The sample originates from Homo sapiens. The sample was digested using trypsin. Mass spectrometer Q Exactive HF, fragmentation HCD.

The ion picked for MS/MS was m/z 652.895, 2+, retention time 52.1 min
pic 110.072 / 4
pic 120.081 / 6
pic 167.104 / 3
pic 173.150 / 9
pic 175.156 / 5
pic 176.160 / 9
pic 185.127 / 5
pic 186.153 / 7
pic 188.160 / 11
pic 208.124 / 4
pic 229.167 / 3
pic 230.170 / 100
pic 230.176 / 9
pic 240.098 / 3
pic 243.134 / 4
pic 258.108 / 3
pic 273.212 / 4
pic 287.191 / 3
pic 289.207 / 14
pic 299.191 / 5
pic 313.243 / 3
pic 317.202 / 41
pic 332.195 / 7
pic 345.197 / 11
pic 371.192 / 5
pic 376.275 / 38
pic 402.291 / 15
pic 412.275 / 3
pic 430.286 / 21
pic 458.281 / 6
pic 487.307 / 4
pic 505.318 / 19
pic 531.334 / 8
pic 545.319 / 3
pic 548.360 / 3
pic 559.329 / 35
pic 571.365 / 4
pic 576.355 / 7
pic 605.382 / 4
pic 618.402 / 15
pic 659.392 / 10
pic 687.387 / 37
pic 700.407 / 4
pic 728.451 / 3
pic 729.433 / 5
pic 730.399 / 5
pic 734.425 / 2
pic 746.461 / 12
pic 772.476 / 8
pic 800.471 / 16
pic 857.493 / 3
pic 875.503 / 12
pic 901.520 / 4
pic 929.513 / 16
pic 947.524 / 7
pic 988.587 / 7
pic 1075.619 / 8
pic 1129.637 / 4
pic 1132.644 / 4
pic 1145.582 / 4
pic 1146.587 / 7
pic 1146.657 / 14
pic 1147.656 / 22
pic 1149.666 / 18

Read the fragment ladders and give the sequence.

Precursor m/z 652.895, charge 2+, neutral mass 1303.775 Da.

The y series goes from the C-terminus, and its starting value is water plus a proton (19.018):
y1 376.275: +357.257 = K(+229.16)
y2 505.318: +129.043 = E
y3 618.402: +113.084 = L/I
y4 746.461: +128.059 = Q
y5 875.503: +129.042 = E
y6 988.587: +113.084 = L/I
Between the last y ion and the whole peptide (MH+): 316.20 = S with the terminal +229.16

Reading the b ions from the N-terminus, with a proton (1.007) as the start:
b1 317.202: +316.195 = S with the terminal +229.16
b2 430.286: +113.084 = L/I
b3 559.329: +129.043 = E
b4 687.387: +128.058 = Q
b5 800.471: +113.084 = L/I
b6 929.513: +129.042 = E
Going from the last b ion to the whole peptide (MH+ minus water): 357.26 = K(+229.16)

It matches (tmt)-SIEQLEK(tmt), which is 1303.775 Da by calculation. The mass differences alone cannot distinguish L from I.

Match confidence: near certain
Identified fragments: y1 at 376.275, y2 at 505.318, y3 at 618.402, y4 at 746.461, y5 at 875.503, y6 at 988.587, b1 at 317.202, b2 at 430.286, b3 at 559.329, b4 at 687.387, b5 at 800.471, b6 at 929.513, y2-H2O at 487.307, y4-H2O at 728.451, y4-NH3 at 729.433, y5-H2O at 857.493, b2-H2O at 412.275, a1 at 289.207, a2 at 402.291, a3 at 531.334, a4 at 659.392, a5 at 772.476, a6 at 901.520, internal EQ-H2O at 240.098, internal IE at 243.134, internal EQ at 258.108, internal IEQ at 371.192, cleaved tag at 230.170